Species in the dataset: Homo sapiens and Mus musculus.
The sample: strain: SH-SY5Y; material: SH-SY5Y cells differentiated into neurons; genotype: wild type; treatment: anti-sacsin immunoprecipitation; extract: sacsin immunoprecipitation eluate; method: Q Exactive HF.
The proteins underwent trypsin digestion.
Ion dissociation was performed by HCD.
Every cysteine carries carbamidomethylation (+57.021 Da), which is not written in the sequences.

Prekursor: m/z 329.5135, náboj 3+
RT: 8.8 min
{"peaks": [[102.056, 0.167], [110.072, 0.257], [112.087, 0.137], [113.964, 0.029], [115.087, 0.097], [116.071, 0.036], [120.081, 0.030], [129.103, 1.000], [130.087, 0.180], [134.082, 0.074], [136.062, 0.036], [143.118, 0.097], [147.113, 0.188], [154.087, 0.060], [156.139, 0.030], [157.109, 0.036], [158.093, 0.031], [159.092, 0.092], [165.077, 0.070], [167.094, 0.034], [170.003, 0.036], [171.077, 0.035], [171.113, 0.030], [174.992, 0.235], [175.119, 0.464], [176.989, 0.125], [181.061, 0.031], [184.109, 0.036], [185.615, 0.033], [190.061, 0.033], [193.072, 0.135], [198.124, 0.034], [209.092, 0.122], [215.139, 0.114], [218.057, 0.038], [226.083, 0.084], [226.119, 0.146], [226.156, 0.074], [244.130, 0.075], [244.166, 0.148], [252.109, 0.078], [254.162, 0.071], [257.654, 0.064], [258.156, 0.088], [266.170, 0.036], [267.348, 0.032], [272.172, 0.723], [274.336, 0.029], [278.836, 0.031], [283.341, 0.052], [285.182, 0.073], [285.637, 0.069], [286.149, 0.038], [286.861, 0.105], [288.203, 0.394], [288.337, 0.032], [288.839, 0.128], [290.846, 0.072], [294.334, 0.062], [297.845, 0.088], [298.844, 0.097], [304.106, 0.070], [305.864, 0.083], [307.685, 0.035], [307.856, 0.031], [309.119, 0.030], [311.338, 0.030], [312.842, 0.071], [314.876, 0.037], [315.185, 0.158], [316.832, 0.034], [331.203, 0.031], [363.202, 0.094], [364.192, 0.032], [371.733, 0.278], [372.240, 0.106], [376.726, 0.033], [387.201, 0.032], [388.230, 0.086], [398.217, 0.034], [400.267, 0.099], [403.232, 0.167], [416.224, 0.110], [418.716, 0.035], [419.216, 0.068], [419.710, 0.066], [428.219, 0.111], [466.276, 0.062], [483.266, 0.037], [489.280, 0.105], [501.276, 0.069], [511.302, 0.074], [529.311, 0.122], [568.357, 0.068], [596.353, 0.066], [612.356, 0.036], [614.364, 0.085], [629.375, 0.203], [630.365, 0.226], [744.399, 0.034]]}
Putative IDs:
1. LENTERPK, fairly high, 90%
PTMs: none; Mass error: -0.6 ppm; Share of listed intensity explained: 26%; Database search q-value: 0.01; Measured neutral mass: 985.519 Da; Residues the ladder does not order: L1-E2
Matched peaks:
- imm(E), 102.06
- imm(R-NH3), 112.09
- y_1-H2O, 129.10
- y_1-NH3, 130.09
- y_1, 147.11
- a_2, 215.14
- y_2-H2O, 226.16
- y_2, 244.17
- y_6-NH3++, 364.19
- y_3, 400.27
- y_7-H2O++, 428.22
- y_4-H2O, 511.30
- y_4, 529.31
- y_5, 630.37
- y_6, 744.40